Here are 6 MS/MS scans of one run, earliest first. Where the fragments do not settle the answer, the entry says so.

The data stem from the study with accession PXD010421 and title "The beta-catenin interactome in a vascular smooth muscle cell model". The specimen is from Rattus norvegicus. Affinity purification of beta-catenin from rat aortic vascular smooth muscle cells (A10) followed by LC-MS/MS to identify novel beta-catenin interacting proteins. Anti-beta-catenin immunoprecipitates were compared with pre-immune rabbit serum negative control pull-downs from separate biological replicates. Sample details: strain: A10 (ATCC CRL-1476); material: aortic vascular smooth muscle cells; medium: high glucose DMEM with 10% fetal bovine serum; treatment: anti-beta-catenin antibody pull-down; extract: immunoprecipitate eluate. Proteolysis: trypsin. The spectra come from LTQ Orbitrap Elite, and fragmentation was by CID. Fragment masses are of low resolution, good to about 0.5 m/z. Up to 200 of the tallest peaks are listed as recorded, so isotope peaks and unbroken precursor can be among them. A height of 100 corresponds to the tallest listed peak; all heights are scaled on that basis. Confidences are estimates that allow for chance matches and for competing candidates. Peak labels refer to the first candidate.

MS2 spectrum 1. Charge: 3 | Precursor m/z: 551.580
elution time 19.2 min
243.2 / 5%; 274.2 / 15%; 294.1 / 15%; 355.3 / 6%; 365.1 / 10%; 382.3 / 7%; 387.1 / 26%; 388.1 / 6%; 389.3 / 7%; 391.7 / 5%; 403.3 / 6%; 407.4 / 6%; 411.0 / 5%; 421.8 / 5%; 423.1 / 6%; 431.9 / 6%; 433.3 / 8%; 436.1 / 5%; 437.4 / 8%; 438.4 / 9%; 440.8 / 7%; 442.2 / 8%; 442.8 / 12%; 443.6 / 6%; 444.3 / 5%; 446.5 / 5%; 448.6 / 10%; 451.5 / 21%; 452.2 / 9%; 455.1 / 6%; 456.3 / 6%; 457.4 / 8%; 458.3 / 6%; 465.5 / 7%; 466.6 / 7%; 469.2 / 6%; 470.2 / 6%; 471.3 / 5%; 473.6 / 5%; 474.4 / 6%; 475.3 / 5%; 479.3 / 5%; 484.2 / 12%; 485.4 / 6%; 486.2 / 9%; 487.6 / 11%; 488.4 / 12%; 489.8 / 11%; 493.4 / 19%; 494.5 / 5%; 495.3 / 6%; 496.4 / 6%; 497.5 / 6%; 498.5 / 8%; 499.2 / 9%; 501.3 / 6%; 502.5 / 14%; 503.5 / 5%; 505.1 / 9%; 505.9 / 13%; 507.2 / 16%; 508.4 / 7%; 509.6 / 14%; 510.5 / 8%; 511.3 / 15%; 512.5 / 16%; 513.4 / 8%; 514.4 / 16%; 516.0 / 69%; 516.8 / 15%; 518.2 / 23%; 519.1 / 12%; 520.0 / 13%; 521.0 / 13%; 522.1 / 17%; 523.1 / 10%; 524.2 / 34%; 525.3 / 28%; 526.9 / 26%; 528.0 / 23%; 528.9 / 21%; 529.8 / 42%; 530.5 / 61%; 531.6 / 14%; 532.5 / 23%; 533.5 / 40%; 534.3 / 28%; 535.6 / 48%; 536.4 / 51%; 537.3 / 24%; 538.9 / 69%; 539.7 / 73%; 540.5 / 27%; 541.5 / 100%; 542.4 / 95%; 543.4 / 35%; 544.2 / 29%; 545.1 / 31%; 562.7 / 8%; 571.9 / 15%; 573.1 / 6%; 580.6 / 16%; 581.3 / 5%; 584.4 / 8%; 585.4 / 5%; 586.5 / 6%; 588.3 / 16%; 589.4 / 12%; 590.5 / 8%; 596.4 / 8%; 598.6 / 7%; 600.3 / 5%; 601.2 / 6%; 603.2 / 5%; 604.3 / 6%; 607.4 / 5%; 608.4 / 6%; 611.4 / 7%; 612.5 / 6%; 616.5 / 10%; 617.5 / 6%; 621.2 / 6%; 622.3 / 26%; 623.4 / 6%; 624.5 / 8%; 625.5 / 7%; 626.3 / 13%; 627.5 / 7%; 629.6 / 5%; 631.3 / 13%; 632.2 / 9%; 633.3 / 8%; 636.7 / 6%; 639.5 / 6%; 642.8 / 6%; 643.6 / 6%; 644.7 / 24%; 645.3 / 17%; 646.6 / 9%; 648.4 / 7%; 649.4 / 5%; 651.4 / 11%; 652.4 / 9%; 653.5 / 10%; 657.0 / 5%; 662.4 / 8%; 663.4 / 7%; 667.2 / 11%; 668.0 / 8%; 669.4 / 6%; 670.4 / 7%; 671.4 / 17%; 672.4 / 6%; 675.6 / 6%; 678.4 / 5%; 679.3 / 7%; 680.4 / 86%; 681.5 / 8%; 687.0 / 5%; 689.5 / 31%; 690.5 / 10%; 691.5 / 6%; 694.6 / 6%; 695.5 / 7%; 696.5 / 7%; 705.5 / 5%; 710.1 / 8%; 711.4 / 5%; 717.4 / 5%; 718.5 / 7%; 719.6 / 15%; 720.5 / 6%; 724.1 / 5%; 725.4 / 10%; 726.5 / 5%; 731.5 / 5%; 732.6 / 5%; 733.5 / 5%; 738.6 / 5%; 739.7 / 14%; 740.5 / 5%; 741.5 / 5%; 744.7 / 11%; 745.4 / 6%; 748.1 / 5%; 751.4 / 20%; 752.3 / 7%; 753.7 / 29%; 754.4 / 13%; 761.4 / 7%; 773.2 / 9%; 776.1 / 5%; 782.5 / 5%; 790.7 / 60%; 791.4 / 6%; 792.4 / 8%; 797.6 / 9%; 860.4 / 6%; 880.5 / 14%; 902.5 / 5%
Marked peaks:
294.1	y2
493.4	y4
622.3	y5
751.4	y6
880.5	y7
514.4	y8^2
382.3	b3
511.3	b4
626.3	b5
773.2	b6
902.5	b7
516.0	b8^2
680.4	b11^2
365.1	y3 or b3-NH3
571.9	y9^2 or b9-H2O^2
494.5	y4 M+1
623.4	y5 M+1
627.5	b5 M+1
752.3	y6 M+1
Candidate sequences:
#1 (+57.02)-RPAEDM(+15.99)EEEQAFK (fair, 65%)
#2 anything else (speculative, 35%)

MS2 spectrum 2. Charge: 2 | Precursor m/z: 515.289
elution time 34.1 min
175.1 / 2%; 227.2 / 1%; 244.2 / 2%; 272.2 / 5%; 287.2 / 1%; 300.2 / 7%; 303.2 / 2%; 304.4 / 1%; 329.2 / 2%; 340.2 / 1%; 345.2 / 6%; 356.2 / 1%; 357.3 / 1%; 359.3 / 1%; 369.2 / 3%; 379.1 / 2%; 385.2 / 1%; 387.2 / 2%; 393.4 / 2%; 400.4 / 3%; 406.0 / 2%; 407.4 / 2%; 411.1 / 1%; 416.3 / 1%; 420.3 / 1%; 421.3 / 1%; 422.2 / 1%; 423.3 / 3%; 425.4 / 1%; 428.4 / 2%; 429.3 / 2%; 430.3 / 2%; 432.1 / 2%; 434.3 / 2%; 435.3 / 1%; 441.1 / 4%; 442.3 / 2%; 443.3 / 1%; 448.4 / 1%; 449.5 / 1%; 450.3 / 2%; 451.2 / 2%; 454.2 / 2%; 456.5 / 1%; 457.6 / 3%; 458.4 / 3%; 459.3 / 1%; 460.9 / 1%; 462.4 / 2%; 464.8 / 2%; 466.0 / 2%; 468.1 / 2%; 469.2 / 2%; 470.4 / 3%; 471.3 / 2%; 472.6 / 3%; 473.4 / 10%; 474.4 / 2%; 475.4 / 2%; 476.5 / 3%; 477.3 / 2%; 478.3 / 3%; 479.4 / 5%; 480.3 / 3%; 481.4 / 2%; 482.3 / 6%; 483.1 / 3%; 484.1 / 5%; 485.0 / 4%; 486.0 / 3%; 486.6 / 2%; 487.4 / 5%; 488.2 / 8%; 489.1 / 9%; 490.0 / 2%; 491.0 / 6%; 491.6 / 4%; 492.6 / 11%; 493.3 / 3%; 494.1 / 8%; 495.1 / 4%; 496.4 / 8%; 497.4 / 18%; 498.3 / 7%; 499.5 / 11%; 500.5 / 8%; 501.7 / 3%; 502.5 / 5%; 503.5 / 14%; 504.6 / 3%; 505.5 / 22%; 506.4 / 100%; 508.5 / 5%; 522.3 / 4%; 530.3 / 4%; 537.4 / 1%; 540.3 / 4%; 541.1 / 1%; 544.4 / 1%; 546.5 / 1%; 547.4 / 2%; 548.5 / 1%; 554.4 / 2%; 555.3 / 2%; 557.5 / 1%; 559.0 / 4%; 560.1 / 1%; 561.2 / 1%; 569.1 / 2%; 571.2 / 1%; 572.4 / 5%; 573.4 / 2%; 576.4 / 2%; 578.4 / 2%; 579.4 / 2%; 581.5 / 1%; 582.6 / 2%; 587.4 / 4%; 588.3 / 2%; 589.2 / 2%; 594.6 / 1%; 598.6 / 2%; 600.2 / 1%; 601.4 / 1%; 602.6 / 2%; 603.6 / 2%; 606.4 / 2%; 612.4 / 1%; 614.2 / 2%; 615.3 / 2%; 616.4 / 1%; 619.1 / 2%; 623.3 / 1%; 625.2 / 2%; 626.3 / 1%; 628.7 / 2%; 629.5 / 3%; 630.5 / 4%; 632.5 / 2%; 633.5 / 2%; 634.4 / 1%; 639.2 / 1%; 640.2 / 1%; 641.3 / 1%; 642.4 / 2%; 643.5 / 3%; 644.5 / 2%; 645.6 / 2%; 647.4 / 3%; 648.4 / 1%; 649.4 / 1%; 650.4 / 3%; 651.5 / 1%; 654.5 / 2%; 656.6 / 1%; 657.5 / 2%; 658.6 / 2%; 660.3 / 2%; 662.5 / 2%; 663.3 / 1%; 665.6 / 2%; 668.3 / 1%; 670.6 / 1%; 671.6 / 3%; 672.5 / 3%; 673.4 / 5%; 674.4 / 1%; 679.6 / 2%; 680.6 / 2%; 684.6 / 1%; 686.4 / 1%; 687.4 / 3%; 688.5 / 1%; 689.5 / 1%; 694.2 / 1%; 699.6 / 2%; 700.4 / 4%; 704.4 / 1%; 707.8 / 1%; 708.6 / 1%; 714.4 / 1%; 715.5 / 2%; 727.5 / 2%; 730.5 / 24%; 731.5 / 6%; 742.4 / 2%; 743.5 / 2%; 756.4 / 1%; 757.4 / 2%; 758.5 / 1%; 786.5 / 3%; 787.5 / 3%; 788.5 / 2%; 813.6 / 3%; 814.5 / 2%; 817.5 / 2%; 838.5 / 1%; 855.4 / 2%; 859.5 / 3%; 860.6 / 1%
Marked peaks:
175.1	y1
303.2	y2
530.3	y4
643.5	y5
730.5	y6
859.5	y7
300.2	b2
727.5	b6
855.4	b7
369.2	b3-H2O
482.3	b4-H2O
272.2	a2
506.4	prec-H2O^2
731.5	y6 M+1
860.6	y7 M+1
Candidate sequences:
#1 (+57.02)-LESLNIQR (fair, 75%)
#2 anything else (speculative, 25%)

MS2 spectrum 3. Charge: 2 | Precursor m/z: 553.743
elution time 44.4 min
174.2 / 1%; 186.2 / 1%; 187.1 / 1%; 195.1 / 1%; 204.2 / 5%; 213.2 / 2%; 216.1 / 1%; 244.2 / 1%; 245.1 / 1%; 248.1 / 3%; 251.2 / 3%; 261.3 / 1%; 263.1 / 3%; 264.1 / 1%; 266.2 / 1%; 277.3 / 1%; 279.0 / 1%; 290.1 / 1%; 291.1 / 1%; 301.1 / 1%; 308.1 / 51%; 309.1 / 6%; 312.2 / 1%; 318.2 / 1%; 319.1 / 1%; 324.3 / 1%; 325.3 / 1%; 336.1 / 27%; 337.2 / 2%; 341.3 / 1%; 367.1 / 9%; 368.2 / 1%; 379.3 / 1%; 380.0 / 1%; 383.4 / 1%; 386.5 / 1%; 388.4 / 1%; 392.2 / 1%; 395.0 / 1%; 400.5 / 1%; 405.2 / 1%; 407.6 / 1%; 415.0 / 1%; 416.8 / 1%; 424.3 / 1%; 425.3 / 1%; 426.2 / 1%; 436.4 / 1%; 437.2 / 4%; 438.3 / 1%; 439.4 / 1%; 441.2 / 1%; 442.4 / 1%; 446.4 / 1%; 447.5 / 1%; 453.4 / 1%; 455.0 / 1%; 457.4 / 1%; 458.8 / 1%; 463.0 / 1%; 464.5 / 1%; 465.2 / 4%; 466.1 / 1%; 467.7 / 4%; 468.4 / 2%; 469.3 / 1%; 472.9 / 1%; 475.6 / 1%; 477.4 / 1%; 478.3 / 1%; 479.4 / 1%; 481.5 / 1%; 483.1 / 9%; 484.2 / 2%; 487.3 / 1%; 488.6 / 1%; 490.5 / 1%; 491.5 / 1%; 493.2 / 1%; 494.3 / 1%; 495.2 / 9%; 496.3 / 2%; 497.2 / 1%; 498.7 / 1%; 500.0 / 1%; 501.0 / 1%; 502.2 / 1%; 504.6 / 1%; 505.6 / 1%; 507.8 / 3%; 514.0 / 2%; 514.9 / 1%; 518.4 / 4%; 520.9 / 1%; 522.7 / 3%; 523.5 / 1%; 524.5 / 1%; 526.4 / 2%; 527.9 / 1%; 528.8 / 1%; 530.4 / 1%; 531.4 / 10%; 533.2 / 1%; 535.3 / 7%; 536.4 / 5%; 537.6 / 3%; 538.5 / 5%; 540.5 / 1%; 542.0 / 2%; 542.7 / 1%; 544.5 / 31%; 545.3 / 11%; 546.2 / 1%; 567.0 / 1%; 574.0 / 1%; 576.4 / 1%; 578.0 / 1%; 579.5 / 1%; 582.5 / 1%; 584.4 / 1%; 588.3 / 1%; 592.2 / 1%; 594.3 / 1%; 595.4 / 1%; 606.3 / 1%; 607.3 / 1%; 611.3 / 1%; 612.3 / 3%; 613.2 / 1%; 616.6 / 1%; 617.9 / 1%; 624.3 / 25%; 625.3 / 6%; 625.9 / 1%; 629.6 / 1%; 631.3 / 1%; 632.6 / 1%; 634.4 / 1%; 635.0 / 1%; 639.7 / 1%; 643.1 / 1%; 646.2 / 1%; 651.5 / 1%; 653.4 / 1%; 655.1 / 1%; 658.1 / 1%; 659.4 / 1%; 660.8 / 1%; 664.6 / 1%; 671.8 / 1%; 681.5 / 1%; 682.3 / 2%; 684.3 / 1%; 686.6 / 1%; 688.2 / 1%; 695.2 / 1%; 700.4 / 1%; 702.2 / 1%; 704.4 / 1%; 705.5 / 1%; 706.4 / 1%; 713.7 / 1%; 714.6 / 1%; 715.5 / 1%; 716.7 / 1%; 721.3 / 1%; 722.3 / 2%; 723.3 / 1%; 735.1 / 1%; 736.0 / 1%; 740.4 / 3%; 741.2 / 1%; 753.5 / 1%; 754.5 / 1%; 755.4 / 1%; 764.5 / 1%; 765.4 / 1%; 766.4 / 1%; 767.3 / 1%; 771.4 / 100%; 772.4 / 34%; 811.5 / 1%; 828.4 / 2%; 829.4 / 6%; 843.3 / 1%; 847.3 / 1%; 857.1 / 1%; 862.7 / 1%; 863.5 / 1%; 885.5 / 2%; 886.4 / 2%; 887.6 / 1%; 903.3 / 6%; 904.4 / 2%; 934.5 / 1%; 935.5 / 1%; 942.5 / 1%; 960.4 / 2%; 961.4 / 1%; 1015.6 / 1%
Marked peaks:
204.2	y2
367.1	y3
495.2	y4
248.1	y4^2
624.3	y5
771.4	y6
467.7	y7^2
336.1	b2
483.1	b3
612.3	b4
740.4	b5
903.3	b6
465.2	b3-H2O
308.1	a2
544.5	prec-H2O^2
368.2	y3 M+1
466.1	b3-H2O M+1
484.2	b3 M+1
496.3	y4 M+1
613.2	b4 M+1
625.3	y5 M+1
741.2	b5 M+1
772.4	y6 M+1
904.4	b6 M+1
Candidate sequences:
#1 (+57.02)-DYFEQYGK (tentative, 60%)
#2 D(+57.02)YFEQYGK (speculative, 30%)
#3 anything else (speculative, 10%)
The peaks do not settle the modification site.
Protein: Heterogeneous nuclear ribonucleoprotein A1 (Hnrnpa1, P04256)

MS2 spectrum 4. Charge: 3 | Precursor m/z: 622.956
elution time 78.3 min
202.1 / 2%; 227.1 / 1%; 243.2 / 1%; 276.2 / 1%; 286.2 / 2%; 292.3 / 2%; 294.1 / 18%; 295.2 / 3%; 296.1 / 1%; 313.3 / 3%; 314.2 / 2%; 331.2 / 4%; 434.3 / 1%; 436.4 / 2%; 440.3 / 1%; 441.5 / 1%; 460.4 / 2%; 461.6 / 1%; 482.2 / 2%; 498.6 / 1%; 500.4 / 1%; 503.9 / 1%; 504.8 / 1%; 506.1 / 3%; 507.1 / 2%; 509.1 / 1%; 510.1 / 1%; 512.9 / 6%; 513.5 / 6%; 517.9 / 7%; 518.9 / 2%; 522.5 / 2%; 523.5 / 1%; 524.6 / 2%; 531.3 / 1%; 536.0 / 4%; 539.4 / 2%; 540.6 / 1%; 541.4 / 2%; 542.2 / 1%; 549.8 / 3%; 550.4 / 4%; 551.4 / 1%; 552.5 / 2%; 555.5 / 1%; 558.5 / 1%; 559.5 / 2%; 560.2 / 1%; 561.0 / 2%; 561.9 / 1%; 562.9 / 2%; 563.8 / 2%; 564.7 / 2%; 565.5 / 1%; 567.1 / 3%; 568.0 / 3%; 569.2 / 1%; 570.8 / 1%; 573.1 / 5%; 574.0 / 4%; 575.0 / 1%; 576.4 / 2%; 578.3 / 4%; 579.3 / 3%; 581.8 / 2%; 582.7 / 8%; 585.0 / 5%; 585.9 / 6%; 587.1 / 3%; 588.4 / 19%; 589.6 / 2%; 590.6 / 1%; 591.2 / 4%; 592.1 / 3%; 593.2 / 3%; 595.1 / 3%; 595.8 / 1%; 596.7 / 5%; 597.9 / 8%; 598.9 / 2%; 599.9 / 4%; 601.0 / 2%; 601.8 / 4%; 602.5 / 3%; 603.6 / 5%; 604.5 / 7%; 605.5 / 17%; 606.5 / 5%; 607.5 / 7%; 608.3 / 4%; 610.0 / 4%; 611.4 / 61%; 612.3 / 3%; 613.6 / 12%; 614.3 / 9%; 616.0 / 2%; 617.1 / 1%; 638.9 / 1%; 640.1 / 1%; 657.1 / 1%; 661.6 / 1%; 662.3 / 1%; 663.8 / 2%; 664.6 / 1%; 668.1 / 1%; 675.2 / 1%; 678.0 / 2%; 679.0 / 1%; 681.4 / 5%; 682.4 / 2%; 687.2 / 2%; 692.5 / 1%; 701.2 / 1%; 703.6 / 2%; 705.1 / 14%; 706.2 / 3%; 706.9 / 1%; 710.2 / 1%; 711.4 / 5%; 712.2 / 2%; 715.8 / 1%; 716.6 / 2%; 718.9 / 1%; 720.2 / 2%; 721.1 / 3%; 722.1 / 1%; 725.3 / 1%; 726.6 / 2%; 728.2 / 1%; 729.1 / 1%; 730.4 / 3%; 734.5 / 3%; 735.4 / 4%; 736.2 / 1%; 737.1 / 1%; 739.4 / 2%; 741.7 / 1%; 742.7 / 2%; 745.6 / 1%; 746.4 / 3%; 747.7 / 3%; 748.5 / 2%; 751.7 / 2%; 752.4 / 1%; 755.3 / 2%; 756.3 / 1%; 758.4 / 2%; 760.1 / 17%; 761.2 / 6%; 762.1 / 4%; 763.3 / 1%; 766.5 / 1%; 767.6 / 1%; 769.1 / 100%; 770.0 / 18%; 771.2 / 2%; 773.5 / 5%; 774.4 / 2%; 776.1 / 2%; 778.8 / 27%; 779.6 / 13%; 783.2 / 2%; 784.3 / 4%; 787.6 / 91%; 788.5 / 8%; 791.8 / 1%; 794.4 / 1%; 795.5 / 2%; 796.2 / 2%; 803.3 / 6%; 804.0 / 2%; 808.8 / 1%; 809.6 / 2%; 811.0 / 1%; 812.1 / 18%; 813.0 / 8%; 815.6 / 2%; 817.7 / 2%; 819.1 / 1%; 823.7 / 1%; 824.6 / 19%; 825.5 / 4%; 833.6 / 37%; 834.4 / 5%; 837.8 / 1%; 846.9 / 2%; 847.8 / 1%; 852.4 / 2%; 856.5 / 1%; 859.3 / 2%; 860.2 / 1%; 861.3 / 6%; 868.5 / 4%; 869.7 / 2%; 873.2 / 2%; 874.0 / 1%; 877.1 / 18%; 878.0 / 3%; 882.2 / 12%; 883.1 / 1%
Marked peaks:
294.1	y2
769.1	y13^2
877.1	y15^2
202.1	b2
331.2	b3
787.6	b14^2
760.1	y13-H2O^2
824.6	y14-H2O^2
833.6	y14^2 or y7
Candidate sequences:
#1 NSEPLINLDVNNPDFK, carrying a calcium ion in place of two protons (+37.947 Da) at an undetermined site (good, 90%)

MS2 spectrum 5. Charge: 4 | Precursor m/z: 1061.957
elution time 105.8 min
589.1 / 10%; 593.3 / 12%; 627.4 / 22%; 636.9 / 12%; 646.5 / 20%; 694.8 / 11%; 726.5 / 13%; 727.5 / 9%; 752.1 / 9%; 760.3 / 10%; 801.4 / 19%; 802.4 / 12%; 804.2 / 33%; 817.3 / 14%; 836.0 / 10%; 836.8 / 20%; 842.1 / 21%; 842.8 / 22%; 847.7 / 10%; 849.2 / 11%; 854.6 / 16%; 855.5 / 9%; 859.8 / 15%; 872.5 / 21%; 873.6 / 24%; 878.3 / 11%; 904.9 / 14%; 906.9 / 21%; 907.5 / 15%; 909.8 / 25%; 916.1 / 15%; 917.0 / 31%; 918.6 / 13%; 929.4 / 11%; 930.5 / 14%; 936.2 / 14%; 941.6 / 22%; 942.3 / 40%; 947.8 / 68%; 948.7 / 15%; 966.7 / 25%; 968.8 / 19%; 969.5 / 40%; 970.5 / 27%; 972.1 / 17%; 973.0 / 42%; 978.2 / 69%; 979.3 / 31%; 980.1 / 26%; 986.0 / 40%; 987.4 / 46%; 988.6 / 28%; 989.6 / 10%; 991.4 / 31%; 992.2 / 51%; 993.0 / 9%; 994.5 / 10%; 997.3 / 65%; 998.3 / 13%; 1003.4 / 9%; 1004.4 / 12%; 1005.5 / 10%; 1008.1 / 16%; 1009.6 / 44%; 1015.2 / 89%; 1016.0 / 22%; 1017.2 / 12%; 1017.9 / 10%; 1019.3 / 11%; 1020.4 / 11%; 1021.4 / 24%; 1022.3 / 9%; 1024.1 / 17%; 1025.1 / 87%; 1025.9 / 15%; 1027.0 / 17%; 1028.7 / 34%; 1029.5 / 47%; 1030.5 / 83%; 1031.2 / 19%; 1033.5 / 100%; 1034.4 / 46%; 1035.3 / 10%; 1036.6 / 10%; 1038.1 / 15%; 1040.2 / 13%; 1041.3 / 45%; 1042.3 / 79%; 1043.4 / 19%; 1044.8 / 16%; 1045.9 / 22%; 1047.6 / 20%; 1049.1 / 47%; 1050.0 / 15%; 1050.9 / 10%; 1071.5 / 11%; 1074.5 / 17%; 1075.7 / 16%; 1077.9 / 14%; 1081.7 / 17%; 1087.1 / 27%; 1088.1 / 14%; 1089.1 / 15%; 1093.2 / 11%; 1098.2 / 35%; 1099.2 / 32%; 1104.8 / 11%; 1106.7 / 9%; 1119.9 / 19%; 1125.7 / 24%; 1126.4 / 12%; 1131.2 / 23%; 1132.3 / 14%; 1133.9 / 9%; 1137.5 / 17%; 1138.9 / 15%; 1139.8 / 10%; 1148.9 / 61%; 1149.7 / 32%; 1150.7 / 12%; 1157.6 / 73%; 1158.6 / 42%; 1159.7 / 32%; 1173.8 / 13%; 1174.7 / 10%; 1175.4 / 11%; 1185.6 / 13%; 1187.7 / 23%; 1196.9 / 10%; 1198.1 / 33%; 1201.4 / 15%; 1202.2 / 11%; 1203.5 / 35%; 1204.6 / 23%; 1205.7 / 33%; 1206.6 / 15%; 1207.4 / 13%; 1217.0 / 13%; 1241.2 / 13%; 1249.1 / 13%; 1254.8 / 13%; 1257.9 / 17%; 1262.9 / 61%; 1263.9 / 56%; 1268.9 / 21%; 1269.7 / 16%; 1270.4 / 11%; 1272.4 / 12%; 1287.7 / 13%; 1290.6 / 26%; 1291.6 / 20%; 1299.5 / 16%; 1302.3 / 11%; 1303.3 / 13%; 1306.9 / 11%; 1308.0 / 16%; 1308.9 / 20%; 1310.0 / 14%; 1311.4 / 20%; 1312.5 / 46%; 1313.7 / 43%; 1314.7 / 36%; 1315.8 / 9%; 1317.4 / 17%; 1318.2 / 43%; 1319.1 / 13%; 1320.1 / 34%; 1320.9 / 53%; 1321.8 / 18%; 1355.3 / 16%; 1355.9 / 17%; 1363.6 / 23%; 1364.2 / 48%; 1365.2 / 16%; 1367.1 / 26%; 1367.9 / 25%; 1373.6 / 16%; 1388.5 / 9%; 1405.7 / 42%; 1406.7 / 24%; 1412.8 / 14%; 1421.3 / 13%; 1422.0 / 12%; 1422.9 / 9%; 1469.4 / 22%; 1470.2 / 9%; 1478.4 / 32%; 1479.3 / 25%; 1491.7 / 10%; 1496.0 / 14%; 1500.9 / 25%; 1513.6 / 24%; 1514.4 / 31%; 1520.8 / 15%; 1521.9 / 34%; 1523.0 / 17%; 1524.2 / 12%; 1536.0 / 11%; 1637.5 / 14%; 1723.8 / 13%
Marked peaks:
627.4	y5
726.5	y6
969.5	y8
1157.6	y10
1041.3	y19^2
1098.2	y20^2
1148.9	y21^2
1262.9	y23^2
1320.1	y24^2
1363.6	y25^2
1478.4	y27^2
1521.9	y28^2
801.4	b7
872.5	b8
987.4	b9
1074.5	b10
1203.5	b11
1290.6	b12
1405.7	b13
1269.7	b23^2
854.6	y7 or y16^2
1205.7	y22^2 or b22^2
802.4	b7 M+1
970.5	y8 M+1
988.6	b9 M+1
1158.6	y10 M+1
1204.6	b11 M+1
1291.6	b12 M+1
1406.7	b13 M+1
Candidate sequences:
#1 DYGPRPDADSESDNSDNNTIFVQGLGEGVSTDQVGEFFK plus a calcium ion in place of two protons (+37.947 Da), site not determined (good, 90%)
Protein: TATA-box binding protein associated factor 15 (Taf15, B2RYG5)

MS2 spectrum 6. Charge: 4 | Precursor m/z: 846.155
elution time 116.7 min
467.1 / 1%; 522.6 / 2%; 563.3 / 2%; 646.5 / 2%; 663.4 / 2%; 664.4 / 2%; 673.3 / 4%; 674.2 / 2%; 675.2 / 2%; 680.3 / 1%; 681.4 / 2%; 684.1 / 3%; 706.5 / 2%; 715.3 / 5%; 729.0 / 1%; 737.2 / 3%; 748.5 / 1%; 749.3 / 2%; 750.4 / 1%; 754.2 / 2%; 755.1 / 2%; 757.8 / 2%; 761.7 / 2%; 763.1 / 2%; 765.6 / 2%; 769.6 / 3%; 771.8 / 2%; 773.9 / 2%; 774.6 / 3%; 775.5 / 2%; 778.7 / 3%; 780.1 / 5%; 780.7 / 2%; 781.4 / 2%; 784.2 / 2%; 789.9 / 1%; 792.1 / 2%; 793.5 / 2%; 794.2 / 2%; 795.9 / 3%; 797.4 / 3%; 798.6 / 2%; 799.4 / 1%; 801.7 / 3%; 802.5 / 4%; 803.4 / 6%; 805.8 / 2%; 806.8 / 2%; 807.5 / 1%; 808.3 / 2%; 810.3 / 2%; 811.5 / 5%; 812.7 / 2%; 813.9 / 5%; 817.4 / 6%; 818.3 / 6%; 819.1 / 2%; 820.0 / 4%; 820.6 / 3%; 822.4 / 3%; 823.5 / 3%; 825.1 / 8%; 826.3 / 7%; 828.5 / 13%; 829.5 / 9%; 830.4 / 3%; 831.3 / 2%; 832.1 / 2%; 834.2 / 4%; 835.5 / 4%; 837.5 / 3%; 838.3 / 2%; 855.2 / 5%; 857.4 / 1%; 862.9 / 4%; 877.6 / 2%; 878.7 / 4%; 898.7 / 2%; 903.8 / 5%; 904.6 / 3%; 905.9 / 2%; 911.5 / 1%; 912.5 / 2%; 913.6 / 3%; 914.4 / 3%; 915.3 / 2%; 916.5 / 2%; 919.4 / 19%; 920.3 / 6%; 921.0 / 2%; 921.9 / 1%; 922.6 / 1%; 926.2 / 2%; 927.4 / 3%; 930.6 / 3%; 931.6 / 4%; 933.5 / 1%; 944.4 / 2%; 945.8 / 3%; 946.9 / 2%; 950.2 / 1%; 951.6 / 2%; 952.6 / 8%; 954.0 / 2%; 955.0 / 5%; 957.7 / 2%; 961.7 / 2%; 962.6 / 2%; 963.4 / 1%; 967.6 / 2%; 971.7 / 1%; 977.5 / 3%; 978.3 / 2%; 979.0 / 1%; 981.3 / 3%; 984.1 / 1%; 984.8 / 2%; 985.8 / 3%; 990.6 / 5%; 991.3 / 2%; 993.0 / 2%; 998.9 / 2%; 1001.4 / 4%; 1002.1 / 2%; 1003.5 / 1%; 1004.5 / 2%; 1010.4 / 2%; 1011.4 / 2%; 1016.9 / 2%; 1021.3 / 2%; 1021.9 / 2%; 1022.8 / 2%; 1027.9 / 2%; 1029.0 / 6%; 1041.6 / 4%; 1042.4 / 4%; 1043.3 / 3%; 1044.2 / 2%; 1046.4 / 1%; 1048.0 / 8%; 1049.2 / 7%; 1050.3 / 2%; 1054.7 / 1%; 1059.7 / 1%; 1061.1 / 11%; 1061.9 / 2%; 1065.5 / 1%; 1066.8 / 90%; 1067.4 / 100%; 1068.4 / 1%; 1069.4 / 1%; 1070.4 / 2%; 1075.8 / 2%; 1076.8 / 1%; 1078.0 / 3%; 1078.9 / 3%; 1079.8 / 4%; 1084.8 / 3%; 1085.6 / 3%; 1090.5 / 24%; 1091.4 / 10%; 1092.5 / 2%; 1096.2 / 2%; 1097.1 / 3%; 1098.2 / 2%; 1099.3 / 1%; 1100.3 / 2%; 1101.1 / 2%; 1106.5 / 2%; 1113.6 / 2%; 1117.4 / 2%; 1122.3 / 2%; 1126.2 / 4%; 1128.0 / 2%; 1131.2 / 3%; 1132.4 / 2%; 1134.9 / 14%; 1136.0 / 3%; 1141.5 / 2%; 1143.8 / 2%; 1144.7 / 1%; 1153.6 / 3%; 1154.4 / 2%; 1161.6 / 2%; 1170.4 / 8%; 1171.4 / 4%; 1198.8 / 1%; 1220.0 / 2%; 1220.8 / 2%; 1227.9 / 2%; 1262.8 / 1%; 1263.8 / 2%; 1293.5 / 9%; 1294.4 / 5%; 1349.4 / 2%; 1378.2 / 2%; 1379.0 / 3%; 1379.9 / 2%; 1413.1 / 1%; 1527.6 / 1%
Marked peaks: none made
Candidate sequences: no confident match